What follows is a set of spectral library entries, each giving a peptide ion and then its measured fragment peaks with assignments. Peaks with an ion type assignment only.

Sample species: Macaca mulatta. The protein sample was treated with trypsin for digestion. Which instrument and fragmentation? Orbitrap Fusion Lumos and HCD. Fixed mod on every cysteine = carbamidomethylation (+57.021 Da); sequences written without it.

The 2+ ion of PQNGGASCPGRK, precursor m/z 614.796
mz[129.065]=26 <int GA>
mz[198.123]=131 <a2>
mz[226.118]=499 <b2>
mz[243.110]=48 <int QN>
mz[303.213]=49 <y2>
mz[340.163]=146 <b3>
mz[397.182]=50 <b4>
mz[457.288]=176 <y4>
mz[502.238]=90 <y10++>
mz[541.749]=52 <b11++>
mz[557.263]=91 <y11-H2O++>
mz[557.761]=216 <y11-NH3++>
mz[566.267]=82 <y11++>
mz[566.770]=87 <y11++ M+1>
mz[605.796]=70 <p-H2O++>
mz[606.284]=176 <p-NH3++>
mz[617.319]=67 <y5>
mz[704.346]=190 <y6>
mz[775.390]=67 <y7>
mz[832.403]=126 <y8>
mz[889.429]=314 <y9>
mz[986.454]=119 <y10-NH3>
mz[1003.472]=999 <y10>
mz[1114.497]=67 <y11-NH3>
mz[1131.524]=105 <y11>
Chance of being right: 99%

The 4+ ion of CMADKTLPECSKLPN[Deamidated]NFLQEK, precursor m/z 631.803
mz[199.107]=184 <int PE-CO>
mz[227.101]=224 <int PE>
mz[264.082]=362 <a2>
mz[292.077]=262 <b2>
mz[387.131]=210 <int PEC>
mz[404.214]=131 <y3>
mz[478.140]=148 <b4>
mz[495.745]=430 <y8++>
mz[517.298]=130 <y4>
mz[568.943]=245 <y14+++>
mz[569.275]=366 <y14+++ M+1>
mz[602.258]=287 <int PECSK>
mz[664.363]=153 <y5>
mz[707.279]=209 <b6>
mz[715.337]=362 <int PECSKL>
mz[739.868]=178 <y12++>
mz[778.407]=423 <y6>
mz[802.356]=159 <b7-H2O>
mz[820.363]=250 <b7>
mz[844.394]=131 <y14-NH3++>
mz[852.911]=508 <y14++>
mz[893.426]=161 <y7>
mz[990.481]=999 <y8>
mz[1103.554]=161 <y9>
Chance of being right: 90%
Other candidates: CMADKTLPECSKLPNN[Deamidated]FLQEK, 10%

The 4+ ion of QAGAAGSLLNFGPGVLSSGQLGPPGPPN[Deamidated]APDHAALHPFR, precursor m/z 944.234
mz[311.135]=145 <b4-NH3>
mz[382.175]=95 <b5-NH3>
mz[419.241]=305 <y3>
mz[556.300]=186 <y4>
mz[597.972]=269 <y17+++>
mz[598.305]=323 <y17+++ M+1>
mz[656.342]=115 <b8>
mz[740.421]=101 <y6>
mz[769.424]=105 <b9>
mz[770.889]=273 <y14++>
mz[799.402]=119 <y15++>
mz[811.459]=108 <y7>
mz[847.925]=326 <y16++>
mz[883.468]=118 <b10>
mz[896.456]=999 <y17++>
mz[924.963]=794 <y18++>
mz[948.519]=248 <y8>
mz[981.507]=150 <y19++>
mz[1013.516]=183 <b11-NH3>
mz[1030.531]=139 <b11>
mz[1069.548]=91 <b12-H2O>
mz[1070.542]=102 <b12-H2O M+1>
mz[1087.554]=146 <b12>
mz[1160.598]=212 <y10>
mz[1161.077]=163 <y23++>
mz[1161.587]=315 <y23++ M+1>
mz[1217.621]=181 <y24++>
mz[1231.634]=229 <y11>
mz[1340.700]=97 <b15>
mz[1443.703]=91 <y13>
mz[1540.780]=120 <y14>
mz[1694.840]=151 <y16>
Chance of being right: 95%